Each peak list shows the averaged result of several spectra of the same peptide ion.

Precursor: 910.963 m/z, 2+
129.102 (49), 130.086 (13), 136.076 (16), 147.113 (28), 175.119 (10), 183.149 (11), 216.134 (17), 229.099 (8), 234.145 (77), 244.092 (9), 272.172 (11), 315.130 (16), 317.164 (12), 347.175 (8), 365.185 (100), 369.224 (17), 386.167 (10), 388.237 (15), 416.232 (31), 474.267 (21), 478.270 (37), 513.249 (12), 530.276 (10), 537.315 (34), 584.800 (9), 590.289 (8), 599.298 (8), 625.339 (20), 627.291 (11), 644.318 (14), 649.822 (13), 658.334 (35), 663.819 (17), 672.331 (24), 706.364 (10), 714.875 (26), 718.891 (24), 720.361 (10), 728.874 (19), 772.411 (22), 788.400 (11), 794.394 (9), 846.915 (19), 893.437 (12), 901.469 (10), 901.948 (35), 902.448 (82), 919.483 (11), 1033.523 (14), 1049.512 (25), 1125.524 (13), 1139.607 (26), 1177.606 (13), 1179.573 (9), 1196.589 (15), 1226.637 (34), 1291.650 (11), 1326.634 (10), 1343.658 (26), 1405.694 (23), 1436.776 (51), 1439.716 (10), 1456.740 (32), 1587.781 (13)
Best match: KGMVNNKFNYFIMSK
Estimated probability: 0.99
Could also be: n/a
Calculated monoisotopic mass: 1819.9113 Da | Intensity explained: 67% | From protein: Phosphoribosylaminoimidazole-succinocarboxamide synthase (purC, P0A7D7) | Protein positions: 46-60 | Protein's organism: Escherichia coli
Fragment assignments: {"147.11": "y1", "234.15": "y2", "365.19": "y3", "478.27": "y4", "625.34": "y5", "788.40": "y6", "902.45": "y7", "1049.51": "y8", "1177.61": "y9", "1291.65": "y10", "1405.69": "y11", "846.92": "y14²⁺", "317.16": "b3", "416.23": "b4", "530.28": "b5", "644.32": "b6", "772.41": "b7", "919.48": "b8", "1033.52": "b9", "1196.59": "b10", "1343.66": "b11", "672.33": "b11²⁺", "1456.74": "b12", "728.87": "b12²⁺", "1587.78": "b13", "794.39": "b13²⁺", "129.10": "y1-H2O", "130.09": "y1-NH3", "216.13": "y2-H2O", "347.18": "y3-H2O", "513.25": "b5-NH3", "627.29": "b6-NH3", "901.47": "b8-H2O", "590.29": "b10-NH3²⁺", "1326.63": "b11-NH3", "663.82": "b11-NH3²⁺", "1439.72": "b12-NH3", "720.36": "b12-NH3²⁺", "388.24": "a4", "136.08": "imm(Y)"}

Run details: Origin (species): Escherichia coli. The method of fragmentation was HCD.